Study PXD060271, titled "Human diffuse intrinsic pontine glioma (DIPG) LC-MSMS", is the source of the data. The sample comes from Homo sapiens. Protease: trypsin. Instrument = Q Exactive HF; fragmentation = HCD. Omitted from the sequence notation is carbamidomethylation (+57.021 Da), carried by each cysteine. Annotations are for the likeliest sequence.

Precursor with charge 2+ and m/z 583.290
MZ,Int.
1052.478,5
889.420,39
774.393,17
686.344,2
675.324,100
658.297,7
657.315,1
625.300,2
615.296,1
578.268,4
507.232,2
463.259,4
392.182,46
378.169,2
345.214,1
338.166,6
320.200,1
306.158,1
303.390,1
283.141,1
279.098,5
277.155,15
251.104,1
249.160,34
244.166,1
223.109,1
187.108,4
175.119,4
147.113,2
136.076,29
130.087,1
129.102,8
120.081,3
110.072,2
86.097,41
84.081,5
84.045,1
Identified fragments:
* 175.119 = y1
* 306.158 = y2
* 507.232 = y4
* 578.268 = y5
* 675.324 = y6
* 338.166 = y6++
* 774.393 = y7
* 889.420 = y8
* 1052.478 = y9
* 277.155 = b2
* 392.182 = b3
* 657.315 = y6-H2O
* 658.297 = y6-NH3
* 249.160 = a2
* 251.104 = int(YD-CO)
* 279.098 = int(YD)
* 283.141 = int(PAN)
* 378.169 = int(YDV)
* 86.097 = L/I immonium
* 136.076 = Y immonium
Rank 1: LYDVPANSMR 0.99
Modifications: none
Theoretical neutral mass: 1164.5597 Da
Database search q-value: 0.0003
Protein's organism: Homo sapiens
Observed mass: 1164.565 Da
Stretches of unproven order: N7-S8